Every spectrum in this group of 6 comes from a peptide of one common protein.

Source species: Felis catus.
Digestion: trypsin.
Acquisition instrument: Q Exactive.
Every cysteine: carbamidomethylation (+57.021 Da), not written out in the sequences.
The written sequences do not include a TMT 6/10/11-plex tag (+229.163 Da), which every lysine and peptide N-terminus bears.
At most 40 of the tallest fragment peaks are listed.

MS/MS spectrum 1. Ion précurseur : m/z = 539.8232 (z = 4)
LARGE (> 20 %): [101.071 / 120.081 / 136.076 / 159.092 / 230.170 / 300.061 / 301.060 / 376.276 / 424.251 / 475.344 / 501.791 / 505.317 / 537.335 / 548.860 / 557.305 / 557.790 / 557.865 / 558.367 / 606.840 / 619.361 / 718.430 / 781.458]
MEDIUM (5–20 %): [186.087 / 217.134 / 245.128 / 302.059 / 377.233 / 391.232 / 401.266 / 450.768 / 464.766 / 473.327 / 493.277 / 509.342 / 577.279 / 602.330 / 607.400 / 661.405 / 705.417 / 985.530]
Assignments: {"F immonium": 120.081, "y1": 376.276, "b3": 537.335, "y3": 619.361, "whole tag": 230.170, "b8++": 557.305, "b5": 781.458, "y4": 718.430, "y2": 505.317, "b9++": 606.840, "b2": 424.251, "Q immonium": 101.071, "b5++": 391.232, "int PFFGQ": 577.279, "b7++": 493.277, "y3-NH3": 602.330, "b6++": 464.766, "a3": 509.342, "int PF-CO": 217.134, "int PF": 245.128, "int GQ": 186.087}
Plausible peptides: {"HGLPFFGQVLLVNEK": "almost certain"}

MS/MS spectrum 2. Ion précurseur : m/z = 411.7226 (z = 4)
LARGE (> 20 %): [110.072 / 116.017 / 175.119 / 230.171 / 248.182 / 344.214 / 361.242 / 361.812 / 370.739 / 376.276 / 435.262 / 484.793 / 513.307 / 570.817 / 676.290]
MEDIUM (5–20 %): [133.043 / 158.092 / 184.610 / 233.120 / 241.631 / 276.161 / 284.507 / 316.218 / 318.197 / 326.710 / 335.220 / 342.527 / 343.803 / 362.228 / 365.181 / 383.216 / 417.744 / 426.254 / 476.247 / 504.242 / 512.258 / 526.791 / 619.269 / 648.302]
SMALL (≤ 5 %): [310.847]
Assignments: {"y5++": 435.262, "H immonium": 110.072, "whole tag": 230.171, "y7++": 513.307, "b1": 344.214, "y4++": 370.739, "y6++": 484.793, "b4": 676.290, "y1": 376.276, "y8++": 570.817, "C(cam) immonium": 133.043, "a1": 316.218, "y5-H2O++": 426.254, "b2": 504.242, "a2": 476.247, "y3++": 335.220, "y3-NH3++": 326.710, "y4-NH3++": 362.228, "b3": 619.269}
Plausible peptides: {"NCDGVEAHRK": "almost certain"}

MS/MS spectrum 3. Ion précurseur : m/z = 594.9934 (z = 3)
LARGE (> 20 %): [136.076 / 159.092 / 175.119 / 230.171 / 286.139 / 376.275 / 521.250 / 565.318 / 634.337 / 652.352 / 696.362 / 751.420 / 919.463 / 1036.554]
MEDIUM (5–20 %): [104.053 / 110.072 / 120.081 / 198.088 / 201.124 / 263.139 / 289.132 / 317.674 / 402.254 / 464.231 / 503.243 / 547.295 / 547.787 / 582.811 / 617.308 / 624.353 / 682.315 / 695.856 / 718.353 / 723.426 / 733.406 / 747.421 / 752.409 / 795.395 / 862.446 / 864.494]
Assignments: {"y6": 634.337, "b4": 652.352, "y5": 521.250, "b5": 751.420, "Y immonium": 136.076, "whole tag": 230.171, "b8": 1036.554, "y1": 175.119, "y9": 919.463, "int LGD": 286.139, "b3": 565.318, "y7": 747.421, "b2": 402.254, "a5": 723.426, "b5-H2O": 733.406, "y4": 464.231, "y6-NH3": 617.308, "a4": 624.353, "y6++": 317.674, "y2-NH3": 289.132, "M immonium": 104.053, "y8": 862.446, "b6": 864.494, "y5-H2O": 503.243}
Plausible peptides: {"ATYSVLGDILGSAMR": "almost certain"}

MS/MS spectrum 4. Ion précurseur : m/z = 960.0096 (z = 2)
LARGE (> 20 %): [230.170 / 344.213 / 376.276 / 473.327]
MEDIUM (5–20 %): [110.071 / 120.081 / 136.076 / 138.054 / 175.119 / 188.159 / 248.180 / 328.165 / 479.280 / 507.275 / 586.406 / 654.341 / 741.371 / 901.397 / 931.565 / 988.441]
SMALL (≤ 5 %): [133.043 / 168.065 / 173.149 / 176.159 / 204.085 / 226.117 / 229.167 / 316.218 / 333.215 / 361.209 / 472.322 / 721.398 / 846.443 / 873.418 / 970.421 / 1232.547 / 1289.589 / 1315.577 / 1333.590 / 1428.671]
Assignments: {"y2": 473.327, "whole tag": 230.170, "b1": 344.213, "y1": 376.276, "b6": 988.441, "b2": 507.275, "b3": 654.341, "Y immonium": 136.076, "F immonium": 120.081, "b5": 901.397, "a2": 479.280, "y6": 931.565, "y3": 586.406, "b4": 741.371, "C(cam) immonium": 133.043, "b8": 1232.547, "b9-H2O": 1315.577, "a1": 316.218, "b6-H2O": 970.421, "b10-H2O": 1428.671, "b9": 1333.590}
Plausible peptides: {"NYFSCSPFTIPK": "almost certain"}

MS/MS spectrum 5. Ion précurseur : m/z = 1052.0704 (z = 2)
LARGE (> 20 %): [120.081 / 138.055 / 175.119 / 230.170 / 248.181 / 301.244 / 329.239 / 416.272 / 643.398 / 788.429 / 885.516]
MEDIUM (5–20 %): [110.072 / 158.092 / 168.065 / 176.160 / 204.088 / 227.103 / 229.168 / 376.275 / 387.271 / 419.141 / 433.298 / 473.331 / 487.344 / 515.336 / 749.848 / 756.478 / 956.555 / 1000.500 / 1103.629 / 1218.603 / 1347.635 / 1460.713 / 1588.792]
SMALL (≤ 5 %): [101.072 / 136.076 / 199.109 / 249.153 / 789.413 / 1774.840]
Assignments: {"whole tag": 230.170, "y1": 175.119, "b4": 643.398, "y7": 788.429, "b1": 329.239, "a1": 301.244, "b2": 416.272, "F immonium": 120.081, "b6": 885.516, "y9": 1000.500, "b8": 1103.629, "b7": 956.555, "y12": 1347.635, "y11": 1218.603, "b3": 515.336, "y14": 1588.792, "b5": 756.478, "a3": 487.344, "y13": 1460.713, "y1-NH3": 158.092, "y3": 387.271, "Q immonium": 101.072}
Plausible peptides: {"VSVQLEAFPDNSAELVR": "almost certain"}

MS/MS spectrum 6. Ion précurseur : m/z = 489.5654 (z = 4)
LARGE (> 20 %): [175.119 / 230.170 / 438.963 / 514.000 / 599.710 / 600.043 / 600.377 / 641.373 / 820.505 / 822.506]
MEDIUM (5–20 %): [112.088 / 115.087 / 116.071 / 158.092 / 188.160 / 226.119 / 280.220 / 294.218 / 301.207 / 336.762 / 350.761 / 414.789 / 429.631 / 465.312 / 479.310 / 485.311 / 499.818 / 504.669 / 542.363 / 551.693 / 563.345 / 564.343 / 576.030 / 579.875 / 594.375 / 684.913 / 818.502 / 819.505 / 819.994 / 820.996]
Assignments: {"whole tag": 230.170, "y1": 175.119, "b7+++": 514.000, "b5+++": 438.963, "y5": 641.373, "b9+++": 594.375, "b1++": 294.218, "b4++": 479.310, "b3++": 414.789, "parent-NH3++++": 485.311, "y1-NH3": 158.092, "y6++": 499.818, "R-NH3 immonium": 112.088, "y9++": 684.913, "y7++": 564.343, "b2++": 350.761, "b8+++": 551.693}
Plausible peptides: {"KLQEKPQIQR": "almost certain"}

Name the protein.
Pregnancy zone protein-like (PZP, A0ABI7YCX2).

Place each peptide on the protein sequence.
NYFSCSPFTIPK (81-92), HGLPFFGQVLLVNEK (359-373), VSVQLEAFPDNSAELVR (831-847), ATYSVLGDILGSAMR (953-967), NCDGVEAHRK (1360-1369), KLQEKPQIQR (1407-1416).

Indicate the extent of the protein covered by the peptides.
Of 1485 residues, they cover 79 (5%).